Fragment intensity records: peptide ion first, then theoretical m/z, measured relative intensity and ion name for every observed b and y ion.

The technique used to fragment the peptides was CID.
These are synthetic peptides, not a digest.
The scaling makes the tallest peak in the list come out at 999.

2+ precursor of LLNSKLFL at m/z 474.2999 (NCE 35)
mz 227.175, I 290, assignment b2
mz 260.678, I 10, assignment y4^2
mz 279.170, I 60, assignment y2
mz 341.218, I 40, assignment b3
mz 361.216, I 20, assignment y6^2
mz 392.254, I 20, assignment y3
mz 408.753, I 80, assignment b7^2
mz 417.758, I 30, assignment y7^2
mz 428.250, I 30, assignment b4
mz 520.349, I 30, assignment y4
mz 556.345, I 30, assignment b5
mz 607.381, I 90, assignment y5
mz 669.429, I 80, assignment b6
mz 721.424, I 999, assignment y6
mz 816.498, I 180, assignment b7
mz 834.508, I 50, assignment y7

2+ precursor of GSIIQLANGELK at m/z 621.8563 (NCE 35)
mz 258.145, I 170, assignment b3
mz 260.197, I 150, assignment y2
mz 371.229, I 350, assignment b4
mz 372.716, I 50, assignment y7^2
mz 389.239, I 70, assignment y3
mz 436.745, I 40, assignment y8^2
mz 446.261, I 290, assignment y4
mz 493.287, I 300, assignment y9^2
mz 499.287, I 180, assignment b5
mz 549.830, I 140, assignment y10^2
mz 560.304, I 539, assignment y5
mz 593.346, I 30, assignment y11^2
mz 612.372, I 669, assignment b6
mz 631.341, I 869, assignment y6
mz 683.409, I 310, assignment b7
mz 744.425, I 809, assignment y7
mz 797.452, I 140, assignment b8
mz 854.473, I 100, assignment b9
mz 872.484, I 999, assignment y8
mz 983.516, I 170, assignment b10
mz 985.568, I 300, assignment y9
mz 1096.600, I 160, assignment b11

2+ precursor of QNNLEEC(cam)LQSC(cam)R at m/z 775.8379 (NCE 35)
mz 243.109, I 88, assignment b2
mz 335.150, I 132, assignment y2
mz 357.152, I 88, assignment b3
mz 412.181, I 15, assignment y6^2
mz 422.182, I 838, assignment y3
mz 470.236, I 103, assignment b4
mz 476.702, I 59, assignment y7^2
mz 541.224, I 29, assignment y8^2
mz 550.240, I 470, assignment y4
mz 597.766, I 59, assignment y9^2
mz 599.278, I 118, assignment b5
mz 654.787, I 59, assignment y10^2
mz 663.324, I 323, assignment y5
mz 711.809, I 455, assignment y11^2
mz 728.321, I 118, assignment b6
mz 823.355, I 691, assignment y6
mz 888.352, I 29, assignment b7
mz 952.398, I 999, assignment y7
mz 1001.436, I 73, assignment b8
mz 1081.440, I 808, assignment y8
mz 1129.494, I 191, assignment b9
mz 1194.524, I 162, assignment y9
mz 1216.526, I 44, assignment b10
mz 1308.567, I 162, assignment y10
mz 1376.557, I 29, assignment b11

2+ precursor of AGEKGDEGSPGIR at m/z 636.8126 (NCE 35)
mz 258.108, I 50, assignment b3
mz 345.224, I 10, assignment y3
mz 372.662, I 30, assignment b8^2
mz 386.203, I 40, assignment b4
mz 442.277, I 320, assignment y4
mz 443.225, I 130, assignment b5
mz 444.215, I 20, assignment y9^2
mz 464.704, I 30, assignment b10^2
mz 508.262, I 390, assignment y10^2
mz 529.309, I 80, assignment y5
mz 549.757, I 20, assignment b12^2
mz 558.252, I 240, assignment b6
mz 572.783, I 80, assignment y11^2
mz 586.331, I 390, assignment y6
mz 601.294, I 140, assignment y12^2
mz 687.294, I 160, assignment b7
mz 715.373, I 420, assignment y7
mz 744.316, I 30, assignment b8
mz 830.400, I 220, assignment y8
mz 831.348, I 230, assignment b9
mz 887.422, I 999, assignment y9
mz 985.422, I 10, assignment b11
mz 1015.517, I 70, assignment y10
mz 1098.506, I 60, assignment b12

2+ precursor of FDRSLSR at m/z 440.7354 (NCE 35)
mz 175.119, I 120, assignment y1
mz 262.151, I 40, assignment y2
mz 263.103, I 30, assignment b2
mz 309.688, I 999, assignment y5^2
mz 367.201, I 40, assignment y6^2
mz 375.235, I 70, assignment y3
mz 419.204, I 100, assignment b3
mz 462.267, I 190, assignment y4
mz 506.236, I 20, assignment b4
mz 619.320, I 60, assignment b5
mz 706.352, I 100, assignment b6

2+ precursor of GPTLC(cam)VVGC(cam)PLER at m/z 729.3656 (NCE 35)
mz 256.129, I 40, assignment b3
mz 304.162, I 40, assignment y2
mz 369.213, I 50, assignment b4
mz 417.246, I 20, assignment y3
mz 514.298, I 689, assignment y4
mz 529.244, I 90, assignment b5
mz 545.263, I 30, assignment y9^2
mz 601.805, I 60, assignment y10^2
mz 628.312, I 270, assignment b6
mz 652.328, I 20, assignment y11^2
mz 674.329, I 490, assignment y5
mz 700.855, I 50, assignment y12^2
mz 784.402, I 200, assignment b8
mz 830.419, I 999, assignment y7
mz 929.487, I 480, assignment y8
mz 944.433, I 330, assignment b9
mz 1089.518, I 619, assignment y9
mz 1154.570, I 50, assignment b11
mz 1202.602, I 90, assignment y10
mz 1283.612, I 100, assignment b12
mz 1303.650, I 40, assignment y11

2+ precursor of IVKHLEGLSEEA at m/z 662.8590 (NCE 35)
mz 213.160, I 20, assignment b2
mz 219.098, I 40, assignment y2
mz 341.255, I 20, assignment b3
mz 348.140, I 20, assignment y3
mz 389.235, I 10, assignment b7^2
mz 435.172, I 90, assignment y4
mz 445.777, I 10, assignment b8^2
mz 478.314, I 20, assignment b4
mz 489.293, I 50, assignment b9^2
mz 492.735, I 20, assignment y9^2
mz 548.256, I 50, assignment y5
mz 553.814, I 250, assignment b10^2
mz 556.783, I 140, assignment y10^2
mz 591.398, I 220, assignment b5
mz 605.278, I 170, assignment y6
mz 606.317, I 150, assignment y11^2
mz 618.335, I 999, assignment b11^2
mz 720.440, I 260, assignment b6
mz 734.320, I 110, assignment y7
mz 777.462, I 50, assignment b7
mz 847.404, I 60, assignment y8
mz 890.546, I 529, assignment b8
mz 977.578, I 120, assignment b9
mz 984.463, I 180, assignment y9
mz 1106.620, I 150, assignment b10
mz 1112.558, I 160, assignment y10

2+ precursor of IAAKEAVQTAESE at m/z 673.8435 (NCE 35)
mz 235.092, I 272, assignment y2
mz 256.166, I 23, assignment b3
mz 342.208, I 23, assignment b7^2
mz 364.135, I 114, assignment y3
mz 384.261, I 45, assignment b4
mz 435.172, I 68, assignment y4
mz 456.761, I 68, assignment b9^2
mz 492.280, I 114, assignment b10^2
mz 513.303, I 91, assignment b5
mz 536.220, I 500, assignment y5
mz 556.801, I 477, assignment b11^2
mz 581.783, I 227, assignment y11^2
mz 584.340, I 363, assignment b6
mz 600.317, I 659, assignment b12^2
mz 617.302, I 91, assignment y12^2
mz 664.278, I 999, assignment y6
mz 683.409, I 818, assignment b7
mz 763.347, I 250, assignment y7
mz 811.467, I 636, assignment b8
mz 834.384, I 45, assignment y8
mz 912.515, I 386, assignment b9
mz 963.427, I 45, assignment y9
mz 983.552, I 590, assignment b10
mz 1091.521, I 23, assignment y10
mz 1112.595, I 704, assignment b11
mz 1162.559, I 91, assignment y11
mz 1199.627, I 23, assignment b12

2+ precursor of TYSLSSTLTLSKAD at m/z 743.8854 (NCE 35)
mz 333.177, I 30, assignment y3
mz 352.150, I 20, assignment b3
mz 420.209, I 50, assignment y4
mz 465.234, I 20, assignment b4
mz 511.772, I 20, assignment y10^2
mz 533.293, I 30, assignment y5
mz 552.266, I 20, assignment b5
mz 568.314, I 60, assignment y11^2
mz 611.830, I 70, assignment y12^2
mz 634.341, I 589, assignment y6
mz 639.298, I 20, assignment b6
mz 641.848, I 100, assignment b12^2
mz 677.367, I 999, assignment b13^2
mz 693.362, I 30, assignment y13^2
mz 848.472, I 20, assignment y8
mz 853.430, I 30, assignment b8
mz 935.504, I 30, assignment y9
mz 954.478, I 30, assignment b9
mz 1022.536, I 50, assignment y10
mz 1067.562, I 40, assignment b10
mz 1135.620, I 30, assignment y11
mz 1154.594, I 170, assignment b11
mz 1282.689, I 50, assignment b12

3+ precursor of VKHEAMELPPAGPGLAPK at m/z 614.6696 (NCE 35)
mz 244.166, I 20, assignment y2
mz 404.240, I 30, assignment y9^2
mz 452.766, I 999, assignment y10^2
mz 469.742, I 150, assignment b8^2
mz 494.272, I 10, assignment b4
mz 509.308, I 30, assignment y11^2
mz 518.268, I 290, assignment b9^2
mz 566.795, I 20, assignment b10^2
mz 573.830, I 10, assignment y12^2
mz 582.361, I 40, assignment y6
mz 602.313, I 70, assignment b11^2
mz 630.824, I 40, assignment b12^2
mz 639.382, I 40, assignment y7
mz 710.420, I 20, assignment y8
mz 764.403, I 30, assignment b15^2
mz 799.922, I 20, assignment b16^2
mz 807.472, I 240, assignment y9
mz 825.392, I 20, assignment b7
mz 904.525, I 140, assignment y10
mz 938.476, I 320, assignment b8

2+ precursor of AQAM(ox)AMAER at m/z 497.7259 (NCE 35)
mz 175.119, I 70, assignment y1
mz 200.103, I 250, assignment b2
mz 253.623, I 20, assignment y4^2
mz 271.140, I 140, assignment b3
mz 289.142, I 30, assignment y5^2
mz 304.162, I 60, assignment y2
mz 362.659, I 20, assignment y6^2
mz 375.199, I 140, assignment y3
mz 398.178, I 90, assignment y7^2
mz 418.175, I 60, assignment b4
mz 462.207, I 100, assignment y8^2
mz 489.213, I 190, assignment b5
mz 506.239, I 50, assignment y4
mz 577.276, I 110, assignment y5
mz 620.253, I 80, assignment b6
mz 691.290, I 40, assignment b7
mz 724.312, I 350, assignment y6
mz 795.349, I 999, assignment y7
mz 820.333, I 70, assignment b8

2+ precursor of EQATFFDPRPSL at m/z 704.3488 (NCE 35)
mz 258.108, I 90, assignment b2
mz 316.187, I 10, assignment y3
mz 416.222, I 90, assignment y7^2
mz 430.193, I 200, assignment b4
mz 489.756, I 999, assignment y8^2
mz 546.759, I 50, assignment b9^2
mz 569.341, I 30, assignment y5
mz 575.798, I 180, assignment y10^2
mz 577.262, I 110, assignment b5
mz 638.801, I 90, assignment b11^2
mz 639.828, I 430, assignment y11^2
mz 684.367, I 20, assignment y6
mz 831.436, I 529, assignment y7
mz 978.504, I 320, assignment y8
mz 1150.589, I 70, assignment y10

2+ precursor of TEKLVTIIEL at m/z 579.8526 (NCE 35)
mz 231.098, I 30, assignment b2
mz 261.145, I 190, assignment y2
mz 286.176, I 20, assignment b5^2
mz 359.193, I 50, assignment b3
mz 374.229, I 300, assignment y3
mz 393.242, I 40, assignment b7^2
mz 449.784, I 240, assignment b8^2
mz 464.808, I 40, assignment y8^2
mz 472.277, I 50, assignment b4
mz 487.313, I 100, assignment y4
mz 514.305, I 999, assignment b9^2
mz 529.329, I 20, assignment y9^2
mz 571.345, I 559, assignment b5
mz 588.360, I 190, assignment y5
mz 672.393, I 120, assignment b6
mz 687.429, I 40, assignment y6
mz 785.477, I 599, assignment b7
mz 800.513, I 40, assignment y7
mz 898.561, I 849, assignment b8
mz 928.608, I 130, assignment y8
mz 1027.603, I 180, assignment b9